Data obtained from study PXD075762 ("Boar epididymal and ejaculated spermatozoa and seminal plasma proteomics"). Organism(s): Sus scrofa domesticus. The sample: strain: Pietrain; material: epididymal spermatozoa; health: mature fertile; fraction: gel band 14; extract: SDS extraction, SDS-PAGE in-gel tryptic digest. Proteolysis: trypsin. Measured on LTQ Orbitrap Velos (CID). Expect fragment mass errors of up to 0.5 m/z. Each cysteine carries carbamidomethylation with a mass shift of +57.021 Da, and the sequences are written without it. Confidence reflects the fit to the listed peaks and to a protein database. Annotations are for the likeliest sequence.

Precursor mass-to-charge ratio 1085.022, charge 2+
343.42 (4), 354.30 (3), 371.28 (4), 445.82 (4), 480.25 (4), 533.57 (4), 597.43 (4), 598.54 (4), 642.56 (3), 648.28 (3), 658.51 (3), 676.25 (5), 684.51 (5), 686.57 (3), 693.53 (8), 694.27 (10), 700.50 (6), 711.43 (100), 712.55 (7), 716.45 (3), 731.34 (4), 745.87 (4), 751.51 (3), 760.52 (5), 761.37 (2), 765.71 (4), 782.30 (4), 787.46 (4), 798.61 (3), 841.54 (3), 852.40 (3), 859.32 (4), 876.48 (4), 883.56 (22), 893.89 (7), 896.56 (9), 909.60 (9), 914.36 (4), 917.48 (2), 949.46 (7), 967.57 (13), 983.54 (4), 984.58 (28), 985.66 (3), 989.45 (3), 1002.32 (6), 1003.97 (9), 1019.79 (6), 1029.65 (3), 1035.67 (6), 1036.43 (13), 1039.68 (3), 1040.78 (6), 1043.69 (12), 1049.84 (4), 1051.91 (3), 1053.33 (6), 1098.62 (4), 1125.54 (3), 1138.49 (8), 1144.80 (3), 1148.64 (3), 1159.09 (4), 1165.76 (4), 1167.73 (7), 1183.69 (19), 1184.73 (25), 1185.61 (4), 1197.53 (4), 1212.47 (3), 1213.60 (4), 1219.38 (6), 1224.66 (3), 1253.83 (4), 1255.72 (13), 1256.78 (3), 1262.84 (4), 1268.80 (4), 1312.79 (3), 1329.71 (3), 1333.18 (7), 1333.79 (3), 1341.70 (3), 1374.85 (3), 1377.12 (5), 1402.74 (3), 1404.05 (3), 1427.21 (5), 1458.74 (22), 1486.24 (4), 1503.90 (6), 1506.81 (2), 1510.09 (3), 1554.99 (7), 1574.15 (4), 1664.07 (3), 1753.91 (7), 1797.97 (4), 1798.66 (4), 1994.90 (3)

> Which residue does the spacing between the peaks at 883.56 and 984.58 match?
With a residue mass of 101.05, threonine (T) matches the gap of 101.02.

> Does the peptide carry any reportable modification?
No, none.

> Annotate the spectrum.
371.28 y3, 711.43 y6, 883.56 y8, 984.58 y9, 1184.73 y11, 1255.72 y12, 1402.74 y13, 1503.90 y14, 1098.62 b10, 1185.61 b11, 1458.74 b14, 354.30 y3-NH3, 597.43 y5-NH3, 648.28 b6-H2O, 896.56 b8-H2O, 967.57 b9-H2O or y9-NH3, 712.55 y6 isotope, 1256.78 y12 isotope

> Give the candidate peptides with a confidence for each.
SAYALCTFALSTGDPNEPVR
Estimated confidence: confident, 99%